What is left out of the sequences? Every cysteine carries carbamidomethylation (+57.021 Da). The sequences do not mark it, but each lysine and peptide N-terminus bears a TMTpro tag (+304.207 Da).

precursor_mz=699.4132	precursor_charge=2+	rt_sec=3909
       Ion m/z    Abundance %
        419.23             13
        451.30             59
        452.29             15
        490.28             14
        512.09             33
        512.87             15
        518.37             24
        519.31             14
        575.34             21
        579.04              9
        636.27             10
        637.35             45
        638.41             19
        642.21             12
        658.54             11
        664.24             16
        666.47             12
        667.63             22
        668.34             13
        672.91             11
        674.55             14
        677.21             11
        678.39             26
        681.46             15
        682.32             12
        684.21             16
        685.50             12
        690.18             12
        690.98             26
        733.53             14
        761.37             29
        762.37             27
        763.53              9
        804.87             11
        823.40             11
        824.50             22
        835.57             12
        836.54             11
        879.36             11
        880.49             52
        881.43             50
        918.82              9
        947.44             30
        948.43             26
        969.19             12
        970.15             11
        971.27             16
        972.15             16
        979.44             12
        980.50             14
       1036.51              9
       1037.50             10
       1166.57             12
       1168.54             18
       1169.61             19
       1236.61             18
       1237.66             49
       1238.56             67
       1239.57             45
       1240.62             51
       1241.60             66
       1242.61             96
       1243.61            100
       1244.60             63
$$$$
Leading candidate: GGVGWWK [99%]
Mass error: +0.4 ppm | Matched intensity: 23% | Protein match: Endoplasmic reticulum lectin 1 (ERLEC1, Q96DZ1) | Residues: 347-353 | Measured neutral mass: 1396.812 Da
Annotation:
| m/z | ion |
|---|---|
| 451.30 | y1+ |
| 880.49 | y4+ |
| 637.35 | y2+ |
| 947.44 | b6+ |
| 761.37 | b5+ |
| 518.37 | b3+ |
| 575.34 | b4+ |
| 638.41 | y2+ isotope |
| 452.29 | y1+ isotope |
| 490.28 | a3+ |
| 419.23 | b2+ |
| 979.44 | y5+ |
| 823.40 | y3+ |
| 1036.51 | y6+ |

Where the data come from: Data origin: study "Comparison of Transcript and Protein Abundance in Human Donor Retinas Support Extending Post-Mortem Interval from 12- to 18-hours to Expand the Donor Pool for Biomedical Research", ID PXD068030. The sample was sourced from Homo sapiens. The study tested whether extending the post-mortem interval from 12 to 18 hours changes transcript and protein abundance in human donor retinas. Paired eyes from 7 donors were used: the right eye retina was preserved at 12 hours and the left eye at 18 hours. Proteins were measured by TMTpro 16-plex quantitative proteomics, with all samples in one multiplex split into high-pH fractions. Conditions of this sample: material: retina (macular punch inferior to fovea); mixed in multiplex: post-mortem interval 12 h and 18 h, 7 donors; fraction: high pH fraction 35% acetonitrile. Protease used: trypsin. Spectra from Orbitrap Eclipse, fragmentation method CID. Fragment tolerance: 0.5 m/z.